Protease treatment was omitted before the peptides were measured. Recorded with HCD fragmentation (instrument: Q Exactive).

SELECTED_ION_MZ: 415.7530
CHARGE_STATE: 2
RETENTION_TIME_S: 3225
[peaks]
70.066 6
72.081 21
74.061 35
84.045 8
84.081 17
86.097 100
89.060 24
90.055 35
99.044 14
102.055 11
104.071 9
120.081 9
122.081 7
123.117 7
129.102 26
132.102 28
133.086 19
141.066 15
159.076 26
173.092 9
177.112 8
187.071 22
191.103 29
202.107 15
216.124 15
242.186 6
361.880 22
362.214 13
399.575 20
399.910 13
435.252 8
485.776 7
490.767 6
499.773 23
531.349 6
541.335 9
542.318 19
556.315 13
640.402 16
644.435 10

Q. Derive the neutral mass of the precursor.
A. The value is 829.491 Da, the product of (m/z − 1.00728) and 2.

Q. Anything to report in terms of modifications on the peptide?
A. None.

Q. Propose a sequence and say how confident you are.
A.
  GELKLVTA, probability 0.98

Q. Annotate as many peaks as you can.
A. 86.097 -> Imm-L/I, 90.055 -> y1, 74.061 -> Imm-T, 191.103 -> y2, 159.076 -> a2, 187.071 -> b2, 72.081 -> Imm-V, 84.081 -> Imm-K-NH3, 640.402 -> b6, 102.055 -> Imm-E, 644.435 -> y6, 173.092 -> y2-H2O, 541.335 -> b5, 84.045 -> Imm-E-H2O, 531.349 -> y5, 242.186 -> LK internal

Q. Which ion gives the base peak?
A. Ion Imm-L/I is the peak at m/z 86.097: the immonium ion of leucine or isoleucine.

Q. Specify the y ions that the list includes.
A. y1, y2, y5 and y6.

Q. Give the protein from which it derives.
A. Denticleless protein homolog (DTL, Q9NZJ0), residues 109 to 116.

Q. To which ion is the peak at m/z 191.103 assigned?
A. The m/z 191.103 peak is y2, meaning the last 2 residues (TA), charge 1+.